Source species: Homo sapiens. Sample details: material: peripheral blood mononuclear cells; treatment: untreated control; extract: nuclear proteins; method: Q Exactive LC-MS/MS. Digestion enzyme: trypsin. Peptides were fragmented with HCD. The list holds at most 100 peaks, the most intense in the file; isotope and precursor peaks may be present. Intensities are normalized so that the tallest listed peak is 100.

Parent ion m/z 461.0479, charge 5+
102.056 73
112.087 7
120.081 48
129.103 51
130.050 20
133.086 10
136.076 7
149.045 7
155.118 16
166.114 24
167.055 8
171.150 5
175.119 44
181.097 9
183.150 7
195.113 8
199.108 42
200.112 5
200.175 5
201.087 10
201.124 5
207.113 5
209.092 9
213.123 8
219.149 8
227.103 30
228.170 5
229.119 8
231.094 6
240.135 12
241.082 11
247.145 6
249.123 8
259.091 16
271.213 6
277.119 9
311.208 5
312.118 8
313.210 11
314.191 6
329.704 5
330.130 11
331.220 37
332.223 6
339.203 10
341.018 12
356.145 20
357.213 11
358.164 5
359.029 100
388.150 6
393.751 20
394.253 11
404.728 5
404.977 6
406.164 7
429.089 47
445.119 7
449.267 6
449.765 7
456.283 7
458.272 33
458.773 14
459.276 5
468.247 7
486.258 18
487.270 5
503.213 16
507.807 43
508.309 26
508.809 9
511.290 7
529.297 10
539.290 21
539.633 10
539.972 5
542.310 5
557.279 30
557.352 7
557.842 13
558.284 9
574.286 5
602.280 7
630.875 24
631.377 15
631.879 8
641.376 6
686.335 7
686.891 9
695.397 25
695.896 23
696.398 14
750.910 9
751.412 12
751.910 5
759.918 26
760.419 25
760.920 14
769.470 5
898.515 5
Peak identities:
175.12 y1 +R
331.22 y2 +R
166.11 y2²⁺
329.70 y5²⁺ +VLD
393.75 y6²⁺ +K
458.27 y7²⁺ +E
507.81 y8²⁺ +V
630.88 y10²⁺ +FV
695.40 y11²⁺ +E
759.92 y12²⁺ +E
228.17 b2 +KV
357.21 b3 +E
486.26 b4 +E
686.34 b6 +AE
313.21 y2-H2O
314.19 y2-NH3
542.31 y4-NH3
641.38 y5-NH3
769.47 y6-NH3
898.52 y7-NH3
449.27 y7-H2O²⁺
750.91 y12-H2O²⁺
751.41 y12-NH3²⁺
339.20 b3-H2O
468.25 b4-H2O
200.18 a2
312.12 EEA-H2O internal
330.13 EEA internal
356.15 EPE internal
358.16 VEE internal
456.28 VVEK internal
503.21 PEEF internal
602.28 PEEFV internal
102.06 immonium E
112.09 immonium R-NH3
120.08 immonium F
332.22 y2 13C
394.25 y6²⁺ 13C
458.77 y7²⁺ 13C
459.28 y7²⁺ 13C2
508.31 y8²⁺ 13C
508.81 y8²⁺ 13C2
631.38 y10²⁺ 13C
631.88 y10²⁺ 13C2
695.90 y11²⁺ 13C
696.40 y11²⁺ 13C2
751.91 y12-NH3²⁺ 13C
760.42 y12²⁺ 13C
760.92 y12²⁺ 13C2
Peptide: KVEEAEPEEFVVEKVLDRR
Match probability: 0.99
PTMs: none
Monoisotopic mass: 2300.2012 Da
Backbone bonds with an ion: 13 of 18
Protein's organism: Homo sapiens
Measured neutral mass: 2300.203 Da
Order not shown by the fragments: K1-V2, A5-E6, F10-V11, V15-D17